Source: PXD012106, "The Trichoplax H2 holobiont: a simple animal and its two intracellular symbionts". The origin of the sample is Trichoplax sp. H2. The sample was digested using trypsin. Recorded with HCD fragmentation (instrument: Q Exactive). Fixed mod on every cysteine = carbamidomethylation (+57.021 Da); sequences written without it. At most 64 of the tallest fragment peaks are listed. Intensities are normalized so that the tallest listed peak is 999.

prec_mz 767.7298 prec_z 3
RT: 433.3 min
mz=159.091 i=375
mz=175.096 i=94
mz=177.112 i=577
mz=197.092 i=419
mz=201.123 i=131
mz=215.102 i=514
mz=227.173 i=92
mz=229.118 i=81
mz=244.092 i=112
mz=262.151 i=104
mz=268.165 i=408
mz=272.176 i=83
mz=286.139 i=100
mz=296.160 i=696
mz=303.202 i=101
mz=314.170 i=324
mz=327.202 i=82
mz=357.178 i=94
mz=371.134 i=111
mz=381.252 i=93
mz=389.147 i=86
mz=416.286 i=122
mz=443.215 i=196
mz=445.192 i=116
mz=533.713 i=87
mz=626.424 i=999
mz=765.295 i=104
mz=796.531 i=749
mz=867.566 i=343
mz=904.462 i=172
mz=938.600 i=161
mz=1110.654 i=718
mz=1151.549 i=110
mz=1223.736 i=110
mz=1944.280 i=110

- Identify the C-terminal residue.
  It is lysine (K).

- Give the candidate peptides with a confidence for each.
  - [+42.0106]-ATVEDFMNQIGDAAGLPLLGVK 0.99

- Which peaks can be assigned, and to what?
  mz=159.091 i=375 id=n/a
mz=175.096 i=94 id=n/a
mz=177.112 i=577 id=n/a
mz=197.092 i=419 id=b2-H2O
mz=201.123 i=131 id=TV internal
mz=215.102 i=514 id=b2
mz=227.173 i=92 id=LL internal
mz=229.118 i=81 id=VE internal
mz=244.092 i=112 id=GDA internal
mz=262.151 i=104 id=n/a
mz=268.165 i=408 id=GLP internal
mz=272.176 i=83 id=n/a
mz=286.139 i=100 id=IGD internal
mz=296.160 i=696 id=b3-H2O
mz=303.202 i=101 id=y3
mz=314.170 i=324 id=b3
mz=327.202 i=82 id=n/a
mz=357.178 i=94 id=IGDA internal
mz=371.134 i=111 id=n/a
mz=381.252 i=93 id=GLPL internal
mz=389.147 i=86 id=n/a
mz=416.286 i=122 id=y4
mz=443.215 i=196 id=b4
mz=445.192 i=116 id=TVED internal
mz=533.713 i=87 id=n/a
mz=626.424 i=999 id=y6
mz=765.295 i=104 id=n/a
mz=796.531 i=749 id=y8
mz=867.566 i=343 id=y9
mz=904.462 i=172 id=n/a
mz=938.600 i=161 id=y10
mz=1110.654 i=718 id=y12
mz=1151.549 i=110 id=n/a
mz=1223.736 i=110 id=y13
mz=1944.280 i=110 id=n/a

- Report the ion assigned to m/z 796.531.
  m/z 796.531 is labelled y8, which refers to the last 8 residues (GLPLLGVK), charge 1+.

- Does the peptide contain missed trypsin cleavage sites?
  It has none.